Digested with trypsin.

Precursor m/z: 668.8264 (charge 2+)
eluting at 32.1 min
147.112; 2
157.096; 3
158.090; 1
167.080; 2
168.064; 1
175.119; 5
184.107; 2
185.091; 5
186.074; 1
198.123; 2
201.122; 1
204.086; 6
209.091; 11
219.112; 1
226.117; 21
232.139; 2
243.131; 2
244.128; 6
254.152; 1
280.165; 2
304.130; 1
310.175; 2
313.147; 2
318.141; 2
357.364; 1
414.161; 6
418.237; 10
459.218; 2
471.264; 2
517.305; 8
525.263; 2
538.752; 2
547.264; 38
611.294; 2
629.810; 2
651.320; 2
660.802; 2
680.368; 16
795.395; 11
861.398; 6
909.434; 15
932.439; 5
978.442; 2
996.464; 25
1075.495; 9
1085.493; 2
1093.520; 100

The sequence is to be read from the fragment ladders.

For precursor m/z 668.8264 and charge 2+: neutral mass 1335.638 Da.

Stepping through the y ions from the C-terminus, beginning from water plus a proton (19.018):
y1 175.119: +156.101 = R
y2 232.139: +57.020 = G
y ion 418.237: +186.098 = a gap that fits W, or S + V (order open)
y ion 517.305: +99.068 = V
y ion 680.368: +163.063 = Y
y ion 795.395: +115.027 = D
y ion 909.434: +114.039 = N
y ion 996.464: +87.030 = S
y ion 1093.520: +97.056 = P
Last y -> MH+ (whole peptide): 243.13 = a gap that fits D + K, or R + S (order open)

So far the sequence reads <gap 243.13>PSNDYV<gap 186.098>GR, with masses in place of the unread parts.

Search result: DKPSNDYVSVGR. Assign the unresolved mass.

DK accounts for the 243.13 gap (calc. 243.122).
SV accounts for the 186.098 gap (calc. 186.100).
Peptide mass: 1335.642 Da (calculated).

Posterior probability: 99%
Fragment matches: y10 = 1093.520 | y10²⁺ = 547.264 | y9 = 996.464 | b2-H2O = 226.117 | y6 = 680.368 | y8 = 909.434 | y7 = 795.395 | y4 = 418.237 | y5 = 517.305 | PSND internal = 414.161 | b2 = 244.128 | PS internal = 185.091 | y1 = 175.119 | VG internal = 157.096 | y2 = 232.139 | PS-H2O internal = 167.080 | y10-NH3²⁺ = 538.752 | y1-NH3 = 158.090